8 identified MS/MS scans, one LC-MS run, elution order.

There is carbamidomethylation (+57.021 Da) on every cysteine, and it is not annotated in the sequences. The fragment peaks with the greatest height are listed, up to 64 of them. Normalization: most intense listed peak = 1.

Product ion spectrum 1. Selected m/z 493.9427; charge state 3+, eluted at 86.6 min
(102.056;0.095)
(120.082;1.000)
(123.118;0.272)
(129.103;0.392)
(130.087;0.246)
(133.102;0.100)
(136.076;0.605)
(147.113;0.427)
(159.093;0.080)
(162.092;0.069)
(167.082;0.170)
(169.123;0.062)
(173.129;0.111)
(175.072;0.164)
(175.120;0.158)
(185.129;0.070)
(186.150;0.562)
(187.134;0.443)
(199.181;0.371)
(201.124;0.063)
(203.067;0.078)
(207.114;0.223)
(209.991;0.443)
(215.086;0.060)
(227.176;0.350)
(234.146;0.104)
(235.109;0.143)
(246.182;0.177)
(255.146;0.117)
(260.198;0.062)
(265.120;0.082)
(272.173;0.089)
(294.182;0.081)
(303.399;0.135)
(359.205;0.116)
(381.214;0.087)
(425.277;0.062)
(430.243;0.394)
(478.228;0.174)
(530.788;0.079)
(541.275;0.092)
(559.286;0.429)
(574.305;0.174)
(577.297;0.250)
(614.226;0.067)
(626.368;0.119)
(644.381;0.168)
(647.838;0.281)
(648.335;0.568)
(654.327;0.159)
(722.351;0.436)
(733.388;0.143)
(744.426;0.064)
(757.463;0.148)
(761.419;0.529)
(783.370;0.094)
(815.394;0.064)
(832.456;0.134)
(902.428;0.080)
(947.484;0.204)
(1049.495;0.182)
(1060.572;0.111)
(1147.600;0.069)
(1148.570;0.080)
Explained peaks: 102.056: imm(E), 120.082: imm(F), 136.076: imm(Y), 175.120: y(1), 207.114: b(4)-17(2+), 255.146: y(2)-17, 272.173: y(2), 359.205: y(3), 425.277: int(PLTI), 430.243: b(4), 541.275: y(5)-18, 559.286: y(5), 626.368: b(6)-18, 644.381: b(6), 722.351: y(6), 757.463: b(7)
Hits:
* FGKPLTIYEASPR via the M+1 peak: secure
Modifications: none | Chemical formula: C69H107N17O19 | Calculated mass: 1477.7929 Da | Share of listed intensity explained: 32% | Neutral mass: 1478.806 Da (M+1 peak)

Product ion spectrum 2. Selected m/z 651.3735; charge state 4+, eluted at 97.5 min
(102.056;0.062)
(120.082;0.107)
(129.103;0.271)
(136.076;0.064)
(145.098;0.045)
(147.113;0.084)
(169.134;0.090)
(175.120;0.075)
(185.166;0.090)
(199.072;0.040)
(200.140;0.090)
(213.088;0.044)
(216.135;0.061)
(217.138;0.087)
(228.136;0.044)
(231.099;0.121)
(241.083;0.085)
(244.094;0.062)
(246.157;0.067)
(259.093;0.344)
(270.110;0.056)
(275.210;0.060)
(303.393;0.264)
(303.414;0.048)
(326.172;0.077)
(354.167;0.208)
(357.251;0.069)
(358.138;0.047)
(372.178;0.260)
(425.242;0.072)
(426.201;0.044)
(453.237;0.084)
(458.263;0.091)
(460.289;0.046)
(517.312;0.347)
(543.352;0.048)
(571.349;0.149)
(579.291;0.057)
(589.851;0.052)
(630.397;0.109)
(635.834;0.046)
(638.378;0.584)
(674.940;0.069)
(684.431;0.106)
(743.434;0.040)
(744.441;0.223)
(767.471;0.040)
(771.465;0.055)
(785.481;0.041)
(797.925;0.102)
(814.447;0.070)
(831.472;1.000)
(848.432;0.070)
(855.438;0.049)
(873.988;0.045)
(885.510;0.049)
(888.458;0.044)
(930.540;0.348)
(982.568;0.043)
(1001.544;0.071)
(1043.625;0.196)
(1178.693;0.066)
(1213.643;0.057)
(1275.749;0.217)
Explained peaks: 102.056: imm(E), 129.103: y(1)-18, 147.113: y(1), 216.135: b(2), 244.094: int(GGE), 275.210: y(2), 358.138: int(GGEN), 458.263: b(4), 543.352: a(5), 571.349: b(5), 589.851: y(10)(2+), 638.378: y(11)(2+), 684.431: b(6), 743.434: y(13)-17(2+), 767.471: b(7)-18, 785.481: b(7), 982.568: y(8), 1178.693: y(10), 1213.643: b(12), 1275.749: y(11)
Hits:
* SKEIIITAGGENIPPVHIENTIKK via the M+1 peak: probable
* SKEIIITAGGEN[Deamidated]IPPVHIENTIKK: outside chance
The 1 Da shift has two readings: isotope or deamidation.
Modifications: none | Chemical formula: C116H197N31O36 | Calculated mass: 2600.4538 Da | Share of listed intensity explained: 28% | Neutral mass: 2601.465 Da (M+1 peak)

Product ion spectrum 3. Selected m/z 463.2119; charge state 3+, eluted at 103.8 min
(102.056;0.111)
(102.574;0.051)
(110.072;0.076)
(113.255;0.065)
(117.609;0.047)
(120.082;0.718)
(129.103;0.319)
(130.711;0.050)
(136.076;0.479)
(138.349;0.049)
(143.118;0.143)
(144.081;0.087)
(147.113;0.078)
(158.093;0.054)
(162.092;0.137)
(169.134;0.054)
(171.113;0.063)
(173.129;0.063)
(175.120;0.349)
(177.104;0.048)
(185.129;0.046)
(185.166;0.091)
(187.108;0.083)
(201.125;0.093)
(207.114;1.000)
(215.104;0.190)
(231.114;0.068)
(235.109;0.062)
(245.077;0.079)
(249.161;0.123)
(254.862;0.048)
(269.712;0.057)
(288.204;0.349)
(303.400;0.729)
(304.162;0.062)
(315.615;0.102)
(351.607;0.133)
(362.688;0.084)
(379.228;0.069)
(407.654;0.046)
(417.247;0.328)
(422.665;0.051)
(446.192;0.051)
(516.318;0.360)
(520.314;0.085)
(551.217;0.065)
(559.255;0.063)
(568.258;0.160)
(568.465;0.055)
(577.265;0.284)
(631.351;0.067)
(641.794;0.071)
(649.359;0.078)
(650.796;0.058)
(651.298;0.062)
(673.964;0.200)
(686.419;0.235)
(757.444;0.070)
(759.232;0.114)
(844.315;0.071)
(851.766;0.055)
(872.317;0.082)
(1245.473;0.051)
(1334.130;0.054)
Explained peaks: 102.056: imm(E), 120.082: imm(F), 143.118: int(GL-28), 158.093: y(1)-17, 171.113: int(GL), 175.120: y(1), 207.114: a(2), 235.109: b(2), 288.204: y(2), 417.247: y(3), 516.318: y(4), 568.258: y(11)-18(2+), 577.265: y(11)(2+), 641.794: y(12)-18(2+), 650.796: y(12)(2+), 651.298: y(12)(2+)+i, 686.419: y(6), 759.232: b(8), 844.315: a(9), 872.317: b(9)
Hits:
* SFGEAGDGLVELR and a calcium ion in place of two protons (+37.947 Da), position not fixed by the fragments: probable
Neutral mass: 1386.614 Da

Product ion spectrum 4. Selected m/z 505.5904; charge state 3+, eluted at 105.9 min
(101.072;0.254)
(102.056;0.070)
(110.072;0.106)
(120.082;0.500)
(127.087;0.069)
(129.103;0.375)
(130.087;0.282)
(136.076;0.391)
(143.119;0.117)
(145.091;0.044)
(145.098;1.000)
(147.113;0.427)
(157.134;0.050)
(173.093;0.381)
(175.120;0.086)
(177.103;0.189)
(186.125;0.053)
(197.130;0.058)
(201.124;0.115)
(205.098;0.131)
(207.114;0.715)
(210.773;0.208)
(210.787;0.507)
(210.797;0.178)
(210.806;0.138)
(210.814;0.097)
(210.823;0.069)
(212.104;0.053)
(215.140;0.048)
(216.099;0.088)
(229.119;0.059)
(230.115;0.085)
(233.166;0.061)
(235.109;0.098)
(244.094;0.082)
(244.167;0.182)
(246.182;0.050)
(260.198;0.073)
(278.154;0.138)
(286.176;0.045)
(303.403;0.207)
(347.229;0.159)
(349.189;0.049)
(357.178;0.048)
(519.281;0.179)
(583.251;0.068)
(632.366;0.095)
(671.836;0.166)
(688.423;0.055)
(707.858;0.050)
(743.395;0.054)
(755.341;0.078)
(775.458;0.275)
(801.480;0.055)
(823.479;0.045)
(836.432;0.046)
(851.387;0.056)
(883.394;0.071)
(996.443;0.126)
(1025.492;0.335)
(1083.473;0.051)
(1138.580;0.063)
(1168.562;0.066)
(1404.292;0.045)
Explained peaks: 101.072: imm(Q), 120.082: imm(F), 129.103: y(1)-18, 130.087: y(1)-17, 145.098: a(2), 147.113: y(1), 173.093: b(2), 212.104: b(3)-18, 230.115: b(3), 260.198: y(2), 347.229: y(3), 519.281: y(5), 632.366: y(6), 671.836: y(13)(2+), 743.395: y(7)-17, 755.341: b(8), 883.394: b(9), 1025.492: y(10), 1138.580: y(11)
Hits:
* TAGFIGADQLGDSLK, carrying a sodium ion in place of a proton (+21.982 Da) at an undetermined site: probable
Neutral mass: 1513.749 Da

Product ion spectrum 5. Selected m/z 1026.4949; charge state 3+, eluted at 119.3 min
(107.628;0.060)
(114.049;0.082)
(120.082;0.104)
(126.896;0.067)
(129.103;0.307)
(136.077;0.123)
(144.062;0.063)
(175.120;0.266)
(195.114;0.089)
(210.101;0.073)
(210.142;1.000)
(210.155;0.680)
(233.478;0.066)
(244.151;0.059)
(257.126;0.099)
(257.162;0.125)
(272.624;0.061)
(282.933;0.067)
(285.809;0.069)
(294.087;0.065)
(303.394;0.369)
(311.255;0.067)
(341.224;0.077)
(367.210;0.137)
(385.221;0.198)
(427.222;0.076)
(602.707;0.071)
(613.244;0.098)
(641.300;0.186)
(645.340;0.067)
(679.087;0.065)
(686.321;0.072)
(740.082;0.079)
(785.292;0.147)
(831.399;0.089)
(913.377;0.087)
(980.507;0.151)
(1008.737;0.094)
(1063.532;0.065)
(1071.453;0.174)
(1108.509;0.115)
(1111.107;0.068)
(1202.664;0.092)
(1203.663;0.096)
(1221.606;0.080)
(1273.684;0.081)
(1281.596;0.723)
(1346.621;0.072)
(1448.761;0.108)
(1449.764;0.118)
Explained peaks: 120.082: imm(F), 136.077: imm(Y), 175.120: y(1), 257.162: b(2), 367.210: b(3)-18, 385.221: b(3), 613.244: y(4), 641.300: y(11)(2+), 645.340: b(5), 785.292: y(6), 831.399: b(7), 913.377: y(7), 1071.453: y(9), 1108.509: b(9), 1221.606: b(10), 1281.596: y(11), 1346.621: y(23)(2+)
Hits:
* KQQPYDAYNLVNFDVPIGTKGDCYDR via the M+1 peak: probable
Modifications: only the fixed ones | Chemical formula: C136H202N36O44S | Calculated mass: 3075.4396 Da | Share of listed intensity explained: 37% | Neutral mass: 3076.463 Da (M+1 peak)

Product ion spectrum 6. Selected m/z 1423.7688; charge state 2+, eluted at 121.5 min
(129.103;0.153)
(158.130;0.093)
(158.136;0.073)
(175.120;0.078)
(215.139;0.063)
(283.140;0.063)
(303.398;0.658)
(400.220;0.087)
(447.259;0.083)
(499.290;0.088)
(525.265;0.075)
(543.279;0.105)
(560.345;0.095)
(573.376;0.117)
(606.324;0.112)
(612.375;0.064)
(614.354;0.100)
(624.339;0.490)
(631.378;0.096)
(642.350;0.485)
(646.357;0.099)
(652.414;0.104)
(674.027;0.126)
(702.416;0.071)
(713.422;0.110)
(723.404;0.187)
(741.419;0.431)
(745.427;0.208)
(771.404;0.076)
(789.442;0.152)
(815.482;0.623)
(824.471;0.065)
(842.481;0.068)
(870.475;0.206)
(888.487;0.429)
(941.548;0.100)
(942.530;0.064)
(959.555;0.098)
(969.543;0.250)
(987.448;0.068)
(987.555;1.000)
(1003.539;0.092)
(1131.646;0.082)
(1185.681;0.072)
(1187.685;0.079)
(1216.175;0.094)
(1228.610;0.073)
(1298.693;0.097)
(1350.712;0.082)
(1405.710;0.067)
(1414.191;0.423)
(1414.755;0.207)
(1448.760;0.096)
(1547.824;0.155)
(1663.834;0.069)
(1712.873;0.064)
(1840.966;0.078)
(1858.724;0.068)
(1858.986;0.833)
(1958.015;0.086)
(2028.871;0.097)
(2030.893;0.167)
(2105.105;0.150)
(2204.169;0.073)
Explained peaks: 129.103: y(1)-18, 215.139: a(2), 400.220: int(GDKV), 447.259: y(4), 525.265: b(5)-18, 543.279: b(5), 560.345: y(5), 614.354: y(6)-17, 624.339: b(6)-18, 631.378: y(6), 642.350: b(6), 702.416: y(7), 713.422: a(7), 723.404: b(7)-18, 741.419: b(7), 789.442: y(8), 870.475: b(8)-18, 888.487: b(8), 959.555: a(9), 969.543: b(9)-18, 987.555: b(9), 1003.539: y(10), 1131.646: y(11), 1216.175: y(23)(2+), 1298.693: b(12), 1414.755: precursor-17(2+), 1448.760: y(14), 1547.824: y(15), 1840.966: y(18)-18, 1858.986: y(18), 1958.015: b(18), 2105.105: y(20), 2204.169: y(21)
Hits:
* ELGDKVVFVPVDVTSEKDVSAALQTAK via the M+1 peak: secure
Modifications: none | Chemical formula: C126H209N31O43 | Calculated mass: 2844.5121 Da | Share of listed intensity explained: 62% | Neutral mass: 2845.523 Da (M+1 peak)

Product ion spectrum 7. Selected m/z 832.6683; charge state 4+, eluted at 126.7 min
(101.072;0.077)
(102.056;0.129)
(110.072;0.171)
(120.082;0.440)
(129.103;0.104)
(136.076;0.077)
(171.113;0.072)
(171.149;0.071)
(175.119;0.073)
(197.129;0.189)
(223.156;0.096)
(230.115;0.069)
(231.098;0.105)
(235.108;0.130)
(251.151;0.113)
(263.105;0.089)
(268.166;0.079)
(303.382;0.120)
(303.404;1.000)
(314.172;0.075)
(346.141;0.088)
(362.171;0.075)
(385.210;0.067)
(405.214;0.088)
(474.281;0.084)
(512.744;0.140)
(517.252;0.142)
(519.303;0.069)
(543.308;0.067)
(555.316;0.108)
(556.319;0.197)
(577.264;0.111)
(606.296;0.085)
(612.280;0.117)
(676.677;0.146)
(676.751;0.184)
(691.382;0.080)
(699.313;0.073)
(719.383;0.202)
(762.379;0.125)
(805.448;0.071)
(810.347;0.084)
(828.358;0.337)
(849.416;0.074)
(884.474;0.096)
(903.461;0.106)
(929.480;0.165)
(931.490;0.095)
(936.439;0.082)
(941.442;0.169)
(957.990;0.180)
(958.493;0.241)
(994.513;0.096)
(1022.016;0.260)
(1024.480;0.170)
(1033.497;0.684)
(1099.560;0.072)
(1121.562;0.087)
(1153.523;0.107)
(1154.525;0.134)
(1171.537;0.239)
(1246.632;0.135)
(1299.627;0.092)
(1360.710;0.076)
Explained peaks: 101.072: imm(Q), 102.056: imm(E), 110.072: imm(H), 120.082: imm(F), 129.103: y(1)-18, 223.156: a(2), 251.151: b(2), 512.744: b(9)-18(2+), 543.308: y(4), 577.264: b(10)-18(2+), 612.280: b(5), 699.313: b(6), 719.383: y(21)(3+), 762.379: y(22)(3+), 810.347: b(7)-18, 828.358: b(7), 929.480: y(17)(2+), 941.442: b(8), 957.990: y(18)(2+), 958.493: y(18)(2+)+i, 1022.016: y(20)(2+), 1024.480: b(9)-18, 1099.560: y(10), 1153.523: b(10)-18, 1154.525: b(10)-18+i, 1171.537: b(10), 1246.632: y(11)
Hits:
* HITEMSELTEIGAGPMAAQIFGNAGKEHMKK via the M+1 peak: probable
Modifications: none | Chemical formula: C143H232N40O45S3 | Calculated mass: 3325.6257 Da | Share of listed intensity explained: 45% | Neutral mass: 3326.644 Da (M+1 peak)

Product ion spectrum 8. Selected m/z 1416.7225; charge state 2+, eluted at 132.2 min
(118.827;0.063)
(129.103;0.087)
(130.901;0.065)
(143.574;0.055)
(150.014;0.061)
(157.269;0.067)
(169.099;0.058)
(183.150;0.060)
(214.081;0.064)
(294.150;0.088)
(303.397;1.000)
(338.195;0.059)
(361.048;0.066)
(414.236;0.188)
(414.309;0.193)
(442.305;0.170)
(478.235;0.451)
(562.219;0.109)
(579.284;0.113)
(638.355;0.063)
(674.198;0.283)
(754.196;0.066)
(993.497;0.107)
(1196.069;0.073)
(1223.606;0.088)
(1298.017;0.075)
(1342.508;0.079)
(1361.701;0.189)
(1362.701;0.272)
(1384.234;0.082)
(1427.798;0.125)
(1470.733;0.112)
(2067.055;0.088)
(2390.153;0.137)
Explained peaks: 129.103: y(1)-18, 294.150: y(2), 414.236: y(4)-64, 414.309: a(4), 442.305: b(4), 478.235: y(4), 562.219: int(PGYED), 579.284: y(5), 993.497: y(9), 1223.606: b(11), 1361.701: y(13), 1362.701: y(13)+i
Hits:
* KITVPGYEDGYFVGPTILSDVTPSM[Oxidation]K via the M+2 peak: probable
Modifications: oxidation on M25 | Chemical formula: C129H200N28O41S | Calculated mass: 2829.4146 Da | Share of listed intensity explained: 42% | Neutral mass: 2831.430 Da (M+2 peak)

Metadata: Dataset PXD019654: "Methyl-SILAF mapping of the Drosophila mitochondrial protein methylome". Organism of origin: Drosophila melanogaster. enzyme=trypsin. Fragmentation was done with HCD.